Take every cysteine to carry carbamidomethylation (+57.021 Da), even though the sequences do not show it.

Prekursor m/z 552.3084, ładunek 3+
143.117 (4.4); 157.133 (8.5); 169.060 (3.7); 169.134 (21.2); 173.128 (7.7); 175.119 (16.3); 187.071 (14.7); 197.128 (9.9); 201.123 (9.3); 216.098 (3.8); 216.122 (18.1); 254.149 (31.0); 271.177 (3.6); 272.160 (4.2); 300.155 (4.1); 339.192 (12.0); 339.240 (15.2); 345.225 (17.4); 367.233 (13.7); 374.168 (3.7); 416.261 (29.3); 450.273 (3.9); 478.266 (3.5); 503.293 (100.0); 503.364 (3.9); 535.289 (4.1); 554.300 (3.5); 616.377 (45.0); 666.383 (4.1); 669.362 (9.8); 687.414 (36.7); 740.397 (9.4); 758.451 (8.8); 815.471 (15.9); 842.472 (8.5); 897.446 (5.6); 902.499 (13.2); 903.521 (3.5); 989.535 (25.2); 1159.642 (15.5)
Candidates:
  EGIPVGISSGAAISAGLR: very strong
Backbone bonds with an ion: 13 of 17
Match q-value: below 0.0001
Organism: Bdellovibrio bacteriovorus
Observed mass: 1653.903 Da
Assignments: y1 at 175.119, y3 at 345.225, y4 at 416.261, y5 at 503.293, y6 at 616.377, y7 at 687.414, y8 at 758.451, y9 at 815.471, y10 at 902.499, y11 at 989.535, y13 at 1159.642, b2 at 187.071, b3 at 300.155, b7 at 666.383, y2-NH3 at 271.177, b2-H2O at 169.060, b5-H2O at 478.266, b6-H2O at 535.289, a3 at 272.160, internal PV-CO at 169.134, internal IS-CO at 173.128, internal PV at 197.128, internal IS at 201.123, internal SGA at 216.098, internal PVG at 254.149, internal GIPV at 367.233

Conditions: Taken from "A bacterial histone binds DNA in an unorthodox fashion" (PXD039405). The sample: organism: Bdellovibrio bacteriovorus; material: cells; extract: whole cell extract; method: Q Exactive, HCD, 120 min gradient. Digestion of the proteins employed trypsin. Fragmentation was done with HCD.